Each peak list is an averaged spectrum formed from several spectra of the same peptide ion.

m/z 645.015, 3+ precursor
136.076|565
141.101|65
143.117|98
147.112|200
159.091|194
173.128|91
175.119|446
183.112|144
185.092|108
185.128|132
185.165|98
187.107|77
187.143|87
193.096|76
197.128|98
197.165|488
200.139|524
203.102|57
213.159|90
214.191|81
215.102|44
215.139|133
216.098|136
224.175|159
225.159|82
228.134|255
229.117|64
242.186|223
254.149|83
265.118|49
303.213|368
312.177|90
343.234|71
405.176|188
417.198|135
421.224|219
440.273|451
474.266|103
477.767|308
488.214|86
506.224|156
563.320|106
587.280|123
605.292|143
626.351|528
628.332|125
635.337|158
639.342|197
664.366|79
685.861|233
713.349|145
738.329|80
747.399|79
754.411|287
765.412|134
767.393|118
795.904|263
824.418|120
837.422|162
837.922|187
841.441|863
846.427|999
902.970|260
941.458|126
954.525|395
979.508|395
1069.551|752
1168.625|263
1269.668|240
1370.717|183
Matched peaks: 846.427 y14^2, 841.441 y6, 1069.551 y8, 136.076 imm Y, 626.351 y4, 440.273 y3, 979.508 b9, 954.525 y7, 303.213 y2, 477.767 y7^2, 754.411 y5, 795.904 y13^2, 1168.625 y9, 902.970 y15^2, 1269.668 y10, 685.861 y11^2, 242.186 b2, 421.224 y6^2, 147.112 y1, 639.342 precursor-NH3^3, 159.091 imm W, 837.922 y14-NH3^2, 1370.717 y11, 837.422 y14-H2O^2, 224.175 b2-H2O, 635.337 y10^2, 216.098 int. SQ, 417.198 int. TTVD, 765.412 b7, 215.139 int. IT, 824.418 y6-NH3, 767.393 y12^2, 185.092 int. TT-H2O, 563.320 b5, 197.128 int. IT-H2O, 187.143 int. IT-CO, 225.159 b2-NH3, 214.191 a2, 664.366 b6, 187.107 int. VD-CO, 343.234 b3, 229.117 int. DI, 203.102 int. TT, 265.118 int. YT, 215.102 int. VD
Assignment: KITGYTTVDISQWHRK (prob. 99%)
Modifications: none | Molecular formula: C87H137N25O25 | Theoretical neutral mass: 1932.0217 Da | Matched intensity: 73%

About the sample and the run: The origin of the sample is Escherichia coli. Fragmentation type: HCD.